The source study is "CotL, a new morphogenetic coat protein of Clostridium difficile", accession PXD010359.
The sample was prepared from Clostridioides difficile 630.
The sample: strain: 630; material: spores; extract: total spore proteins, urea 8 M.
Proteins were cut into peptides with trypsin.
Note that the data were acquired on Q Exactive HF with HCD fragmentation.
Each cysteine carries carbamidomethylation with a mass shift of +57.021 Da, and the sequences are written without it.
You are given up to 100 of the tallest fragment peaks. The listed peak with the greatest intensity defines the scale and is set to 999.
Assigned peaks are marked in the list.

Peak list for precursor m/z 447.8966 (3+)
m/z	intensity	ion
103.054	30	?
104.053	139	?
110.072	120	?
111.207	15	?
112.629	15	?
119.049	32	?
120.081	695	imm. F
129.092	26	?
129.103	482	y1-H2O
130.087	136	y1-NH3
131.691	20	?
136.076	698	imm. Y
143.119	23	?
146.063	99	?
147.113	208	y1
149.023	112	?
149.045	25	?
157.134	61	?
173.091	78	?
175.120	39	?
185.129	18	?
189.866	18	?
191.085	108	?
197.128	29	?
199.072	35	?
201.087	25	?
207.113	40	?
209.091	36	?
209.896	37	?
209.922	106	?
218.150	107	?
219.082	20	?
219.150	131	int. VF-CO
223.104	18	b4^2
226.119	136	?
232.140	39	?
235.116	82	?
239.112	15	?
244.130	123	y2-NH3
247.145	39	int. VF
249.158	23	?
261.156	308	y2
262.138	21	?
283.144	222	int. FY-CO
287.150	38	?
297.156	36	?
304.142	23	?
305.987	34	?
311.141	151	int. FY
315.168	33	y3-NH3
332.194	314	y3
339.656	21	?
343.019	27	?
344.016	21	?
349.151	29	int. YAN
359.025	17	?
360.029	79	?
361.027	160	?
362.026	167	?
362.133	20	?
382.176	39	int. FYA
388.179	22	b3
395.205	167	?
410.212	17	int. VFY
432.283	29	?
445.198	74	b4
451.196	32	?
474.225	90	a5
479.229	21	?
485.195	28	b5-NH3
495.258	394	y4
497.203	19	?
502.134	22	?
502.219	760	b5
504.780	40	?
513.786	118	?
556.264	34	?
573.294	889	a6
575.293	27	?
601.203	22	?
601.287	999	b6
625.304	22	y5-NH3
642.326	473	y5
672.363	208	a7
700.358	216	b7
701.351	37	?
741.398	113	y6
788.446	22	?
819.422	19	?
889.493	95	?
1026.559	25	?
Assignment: RCAGGVVFYANK
Confidence in the match: near certain, 99%
Formula: C59H92N18O16S; Precursor error: +1.5 ppm; Share of listed intensity explained: 72%; Bonds covered: 9 of 11; Organism: Clostridioides difficile; Observed mass: 1340.668 Da; Order not fixed by the main ion series: R1-A3